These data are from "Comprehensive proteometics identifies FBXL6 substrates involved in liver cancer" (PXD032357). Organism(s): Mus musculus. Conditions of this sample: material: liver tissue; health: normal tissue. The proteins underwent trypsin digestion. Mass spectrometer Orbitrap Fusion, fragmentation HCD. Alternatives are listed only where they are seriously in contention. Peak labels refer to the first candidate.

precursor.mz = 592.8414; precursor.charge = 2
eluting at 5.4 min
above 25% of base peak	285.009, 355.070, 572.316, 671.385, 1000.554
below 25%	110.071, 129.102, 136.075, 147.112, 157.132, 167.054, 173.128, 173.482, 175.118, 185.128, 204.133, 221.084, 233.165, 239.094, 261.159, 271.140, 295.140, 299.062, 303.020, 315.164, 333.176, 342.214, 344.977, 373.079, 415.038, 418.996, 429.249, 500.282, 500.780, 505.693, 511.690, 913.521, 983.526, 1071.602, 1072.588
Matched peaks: y1 175.118, y5 572.316, y6 671.385, y7 913.521, y8 1000.554, y8^2 500.780, b2 185.128, y8-NH3 983.526, a2 157.132, SK[GG]V internal 429.249, ASK[GG]V internal 500.282
Proposed peptides:
1. IASK[GG]VPQATR, high, 99%
Elemental formula: C50H89N17O16 | Calculated monoisotopic mass: 1183.6673 Da | Mass error: +0.8 ppm | Share of listed intensity explained: 41% | Order not shown by the fragments: I1-A2, P6-T9